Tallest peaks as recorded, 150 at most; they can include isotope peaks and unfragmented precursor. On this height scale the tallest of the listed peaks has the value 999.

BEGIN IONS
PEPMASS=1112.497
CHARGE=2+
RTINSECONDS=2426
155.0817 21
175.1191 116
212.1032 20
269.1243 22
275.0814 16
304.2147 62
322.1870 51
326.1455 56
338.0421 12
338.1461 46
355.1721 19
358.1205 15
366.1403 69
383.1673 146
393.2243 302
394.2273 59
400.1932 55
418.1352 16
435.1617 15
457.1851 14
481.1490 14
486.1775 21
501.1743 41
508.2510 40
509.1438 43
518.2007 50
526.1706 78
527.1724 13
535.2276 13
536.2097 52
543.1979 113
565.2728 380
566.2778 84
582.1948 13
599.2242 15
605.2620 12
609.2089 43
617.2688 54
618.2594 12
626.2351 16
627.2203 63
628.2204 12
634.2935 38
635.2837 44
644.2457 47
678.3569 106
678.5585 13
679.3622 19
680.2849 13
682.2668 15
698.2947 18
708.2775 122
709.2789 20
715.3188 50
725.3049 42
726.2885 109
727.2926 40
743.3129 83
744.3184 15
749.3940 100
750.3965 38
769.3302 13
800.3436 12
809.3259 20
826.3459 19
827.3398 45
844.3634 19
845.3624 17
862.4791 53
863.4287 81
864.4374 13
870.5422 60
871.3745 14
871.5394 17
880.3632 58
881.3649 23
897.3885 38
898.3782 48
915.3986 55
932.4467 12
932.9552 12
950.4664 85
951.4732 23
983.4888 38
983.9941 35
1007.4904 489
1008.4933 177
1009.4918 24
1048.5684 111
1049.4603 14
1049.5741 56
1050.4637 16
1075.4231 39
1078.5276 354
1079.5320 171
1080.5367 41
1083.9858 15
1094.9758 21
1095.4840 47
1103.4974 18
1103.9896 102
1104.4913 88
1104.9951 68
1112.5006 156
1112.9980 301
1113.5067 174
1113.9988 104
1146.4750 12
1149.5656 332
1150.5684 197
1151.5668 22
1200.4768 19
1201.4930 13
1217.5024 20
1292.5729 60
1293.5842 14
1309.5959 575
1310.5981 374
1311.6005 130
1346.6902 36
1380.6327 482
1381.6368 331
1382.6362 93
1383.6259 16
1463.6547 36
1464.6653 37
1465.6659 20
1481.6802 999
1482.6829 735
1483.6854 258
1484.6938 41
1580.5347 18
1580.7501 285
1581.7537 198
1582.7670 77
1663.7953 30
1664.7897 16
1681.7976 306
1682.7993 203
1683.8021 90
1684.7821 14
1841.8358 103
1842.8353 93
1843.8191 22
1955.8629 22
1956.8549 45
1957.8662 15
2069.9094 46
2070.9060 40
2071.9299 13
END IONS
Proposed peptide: GPNNC[+57.0215]TVTAC[+57.0215]AAGSNAIGDAFR [near certain]
Calculated monoisotopic mass: 2222.9797 Da | Bond coverage: 21 of 21 | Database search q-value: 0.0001 | Protein: 3-oxoacyl-[acyl-carrier-protein] synthase 2 (fabF, P73283) | Species: Synechocystis sp. | Stretches of unproven order: none
Fragment annotation: b2 = 155.0817; y1 = 175.1191; internal PN = 212.1032; b3 = 269.1243; internal NC[+57.0215] = 275.0814; y2 = 322.1870; internal PNN = 326.1455; a4 = 355.1721; b4-NH3 = 366.1403; b4 = 383.1673; y3 = 393.2243; y3 iso1 = 394.2273; internal PNNC[+57.0215] = 486.1775; y4 = 508.2510; b5-NH3 = 526.1706; b5-NH3 iso1 = 527.1724; b5 = 543.1979; y5 = 565.2728; y5 iso1 = 566.2778; b6-H2O = 626.2351; b6-NH3 = 627.2203; b6-NH3 iso1 = 628.2204; b6 = 644.2457; y6 = 678.3569; y6 iso1 = 679.3622; a7 = 715.3188; b7-H2O = 725.3049; b7-NH3 = 726.2885; b7-NH3 iso1 = 727.2926; b7 = 743.3129; b7 iso1 = 744.3184; y7 = 749.3940; y7 iso1 = 750.3965; b8-H2O = 826.3459; b8-NH3 = 827.3398; b8 = 844.3634; b8 iso1 = 845.3624; y8 = 863.4287; y8 iso1 = 864.4374; b9-H2O = 897.3885; b9-NH3 = 898.3782; b9 = 915.3986; y9 = 950.4664; y9 iso1 = 951.4732; y10 = 1007.4904; y10 iso1 = 1008.4933; y10 iso2 = 1009.4918; b10 = 1075.4231; y11 = 1078.5276; y11 iso1 = 1079.5320; y11 iso2 = 1080.5367; y21++ = 1083.9858; precursor-H2O++ = 1103.4974; precursor-NH3++ = 1103.9896; precursor-NH3++ iso1 = 1104.4913; precursor-NH3++ iso2 = 1104.9951; precursor++ = 1112.5006; precursor++ iso1 = 1112.9980; precursor++ iso2 = 1113.5067; precursor++ iso3 = 1113.9988; b11 = 1146.4750; y12 = 1149.5656; y12 iso1 = 1150.5684; y12 iso2 = 1151.5668; b12-NH3 = 1200.4768; b12 = 1217.5024; y13-NH3 = 1292.5729; y13-NH3 iso1 = 1293.5842; y13 = 1309.5959; y13 iso1 = 1310.5981; y13 iso2 = 1311.6005; y14 = 1380.6327; y14 iso1 = 1381.6368; y14 iso2 = 1382.6362; y15-NH3 = 1464.6653; y15-NH3 iso1 = 1465.6659; y15 = 1481.6802; y15 iso1 = 1482.6829; y15 iso2 = 1483.6854; y15 iso3 = 1484.6938; y16 = 1580.7501; y16 iso1 = 1581.7537; y16 iso2 = 1582.7670; y17-H2O = 1663.7953; y17-H2O iso1 = 1664.7897; y17 = 1681.7976; y17 iso1 = 1682.7993; y17 iso2 = 1683.8021; y18 = 1841.8358; y18 iso1 = 1842.8353; y19 = 1955.8629; y19 iso1 = 1956.8549; y19 iso2 = 1957.8662; y20 = 2069.9094; y20 iso1 = 2070.9060

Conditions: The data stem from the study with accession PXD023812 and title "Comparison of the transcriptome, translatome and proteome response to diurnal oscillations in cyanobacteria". The biological source of the sample is Synechocystis sp. PCC 6803 substr. GT-I. Sample conditions: strain: PCC 6803 substrain GT-I; material: cells; medium: BG-11; setting: turbidostat photobioreactor, artificial day-night light regime, 7% CO2. The proteins had been digested by trypsin. Fragmentation was carried out by HCD, with Q Exactive HF as the instrument.